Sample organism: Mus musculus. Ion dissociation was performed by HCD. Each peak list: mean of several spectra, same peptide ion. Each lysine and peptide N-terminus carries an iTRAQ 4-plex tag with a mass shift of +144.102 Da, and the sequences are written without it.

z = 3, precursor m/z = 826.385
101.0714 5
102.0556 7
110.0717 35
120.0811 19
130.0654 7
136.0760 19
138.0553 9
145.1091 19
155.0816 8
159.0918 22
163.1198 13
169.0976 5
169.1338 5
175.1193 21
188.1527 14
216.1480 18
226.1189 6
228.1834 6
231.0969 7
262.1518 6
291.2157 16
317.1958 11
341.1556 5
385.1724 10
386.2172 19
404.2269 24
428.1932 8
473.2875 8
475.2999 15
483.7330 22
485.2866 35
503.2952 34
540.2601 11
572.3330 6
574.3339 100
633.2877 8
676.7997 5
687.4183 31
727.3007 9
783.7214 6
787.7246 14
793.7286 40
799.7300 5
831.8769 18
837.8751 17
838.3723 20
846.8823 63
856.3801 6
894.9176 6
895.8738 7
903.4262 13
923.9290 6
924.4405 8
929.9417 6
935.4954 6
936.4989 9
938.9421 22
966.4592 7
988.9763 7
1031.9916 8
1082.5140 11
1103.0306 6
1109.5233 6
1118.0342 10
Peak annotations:
| m/z | ion |
|---|---|
| 175.1193 | y1 |
| 262.1518 | y2 |
| 540.2601 | y4 |
| 895.8738 | y15++ |
| 216.1480 | b1 |
| 317.1958 | b2 |
| 404.2269 | b3 |
| 503.2952 | b4 |
| 574.3339 | b5 |
| 687.4183 | b6 |
| 966.4592 | y8-H3PO4 |
| 483.7330 | y8-H3PO4++ |
| 633.2877 | y11-H3PO4++ |
| 676.7997 | y12-H3PO4++ |
| 846.8823 | y15-H3PO4++ |
| 903.4262 | y16-H3PO4++ |
| 938.9421 | y17-H3PO4++ |
| 1031.9916 | y19-H3PO4++ |
| 1082.5140 | y20-H3PO4++ |
| 386.2172 | b3-H2O |
| 485.2866 | b4-H2O |
| 1103.0306 | b20-H3PO4++ |
| 188.1527 | a1 |
| 475.2999 | a4 |
| 793.7286 | prec-H3PO4+++ |
| 155.0816 | int PG |
| 428.1932 | int PGWS |
| 120.0811 | immonium F |
| 159.0918 | immonium W |
| 145.1091 | tag ion |
Sequences that fit: {"ATSVALPGWSPSDNRSS[Phospho]FMSR": "50%", "ATSVALPGWSPSDNRS[Phospho]SFMSR": "45%"}
From protein: Serine/threonine-protein kinase N2 (Pkn2, Q8BWW9)
Residues: 350-370